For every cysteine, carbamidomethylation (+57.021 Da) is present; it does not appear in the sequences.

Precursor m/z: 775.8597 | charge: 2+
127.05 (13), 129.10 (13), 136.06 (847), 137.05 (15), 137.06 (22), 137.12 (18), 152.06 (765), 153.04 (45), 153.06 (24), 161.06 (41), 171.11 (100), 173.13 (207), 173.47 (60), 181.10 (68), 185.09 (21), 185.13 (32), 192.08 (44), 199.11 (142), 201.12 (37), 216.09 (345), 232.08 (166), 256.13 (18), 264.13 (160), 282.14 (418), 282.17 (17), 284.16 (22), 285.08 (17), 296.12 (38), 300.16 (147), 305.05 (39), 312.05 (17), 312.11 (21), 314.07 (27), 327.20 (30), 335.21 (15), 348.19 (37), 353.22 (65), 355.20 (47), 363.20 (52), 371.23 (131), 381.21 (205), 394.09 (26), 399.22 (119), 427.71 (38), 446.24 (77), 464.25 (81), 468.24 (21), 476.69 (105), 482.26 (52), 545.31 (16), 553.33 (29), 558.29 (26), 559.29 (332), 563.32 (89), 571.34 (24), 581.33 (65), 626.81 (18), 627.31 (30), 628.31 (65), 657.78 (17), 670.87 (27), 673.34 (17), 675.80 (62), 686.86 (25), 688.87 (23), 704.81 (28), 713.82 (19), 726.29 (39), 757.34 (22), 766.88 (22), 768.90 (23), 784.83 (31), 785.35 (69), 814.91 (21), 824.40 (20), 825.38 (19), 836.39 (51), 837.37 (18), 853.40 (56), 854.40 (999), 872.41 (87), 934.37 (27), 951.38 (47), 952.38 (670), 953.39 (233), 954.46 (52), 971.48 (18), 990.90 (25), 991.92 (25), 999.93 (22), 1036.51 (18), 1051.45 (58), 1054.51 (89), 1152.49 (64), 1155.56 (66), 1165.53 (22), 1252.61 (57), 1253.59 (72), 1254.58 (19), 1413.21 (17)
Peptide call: SLPTTVPES[Phospho]PNYR[Label:13C(6)15N(4)] (0.99)
Modifications: phosphorylation on S9 and a heavy SILAC label on R13
Chemical formula: C58[13C]6H102N13[15N]4O25P
Theoretical neutral mass: 1549.7053 Da
Mass error: -0.3 ppm
Cleavages seen: 8 of 12
Taxon: Homo sapiens
Residues the ladder does not order: S1-L2, P3-T4, P7-E8, P10-N11
Identified fragments: 854.40: y7-H3PO4; 952.38: y7; 282.14: internal PTT-H2O; 559.29: y4; 953.39: y7 isotope; 173.13: a2; 381.21: b4-H2O; 300.16: internal PTT; 371.23: a4; 399.22: b4; 476.69: y7++; 1054.51: y9-H3PO4; 1155.56: y10-H3PO4; 581.33: b6-H2O; 628.31: y5-H3PO4; 1152.49: y9; 675.80: y11++; 1051.45: y8; 482.26: b5-H2O; 726.29: y5; 427.71: y7-H3PO4++; 348.19: y2; 201.12: b2; 185.13: y1; 934.37: y7-H2O; 626.81: y11-H3PO4++

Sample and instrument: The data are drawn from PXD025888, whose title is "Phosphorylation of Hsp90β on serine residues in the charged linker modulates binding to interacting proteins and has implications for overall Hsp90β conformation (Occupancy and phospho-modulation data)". The sample was sourced from Homo sapiens. Mass spectrometer: Orbitrap Fusion.